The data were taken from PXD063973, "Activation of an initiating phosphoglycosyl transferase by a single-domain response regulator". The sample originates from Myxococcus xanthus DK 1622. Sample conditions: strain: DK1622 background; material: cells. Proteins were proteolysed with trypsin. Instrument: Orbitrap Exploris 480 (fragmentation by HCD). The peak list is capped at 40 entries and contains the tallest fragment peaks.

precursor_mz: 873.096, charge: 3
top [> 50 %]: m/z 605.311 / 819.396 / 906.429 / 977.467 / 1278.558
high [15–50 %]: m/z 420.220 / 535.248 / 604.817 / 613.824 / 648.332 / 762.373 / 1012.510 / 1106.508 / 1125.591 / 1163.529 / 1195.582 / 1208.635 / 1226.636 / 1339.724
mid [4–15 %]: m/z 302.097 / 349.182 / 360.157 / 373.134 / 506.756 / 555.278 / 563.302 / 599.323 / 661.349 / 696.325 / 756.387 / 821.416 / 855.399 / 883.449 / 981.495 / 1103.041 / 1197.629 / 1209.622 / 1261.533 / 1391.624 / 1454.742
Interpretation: VQADIRAEELTIN[Deamidated]GEASGNIDASSR (0.99)
Formula: C106H177N33O44
Explained intensity: 88%
Bond coverage: 15 of 24
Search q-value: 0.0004
Residues the ladder does not order: V1-Q2, A3-E9, S23-R25
Ions assigned: 302.097 is int. N[Deamidated]GE | 349.182 is y3 | 373.134 is int. N[Deamidated]GEA | 420.220 is y4 | 506.756 is b9^2 | 535.248 is y5 | 563.302 is b10^2 | 604.817 is b11-18^2 | 605.311 is b11-17^2 | 613.824 is b11^2 | 648.332 is y6 | 696.325 is y14^2 | 756.387 is b14^2 | 762.373 is y7 | 819.396 is y8 | 906.429 is y9 | 977.467 is y10 | 1012.510 is b9 | 1106.508 is y11 | 1125.591 is b10 | 1163.529 is y12 | 1195.582 is y23^2 | 1208.635 is b11-18 | 1209.622 is b11-17 | 1226.636 is b11 | 1261.533 is y13-17 | 1278.558 is y13 | 1339.724 is b12 | 1454.742 is b13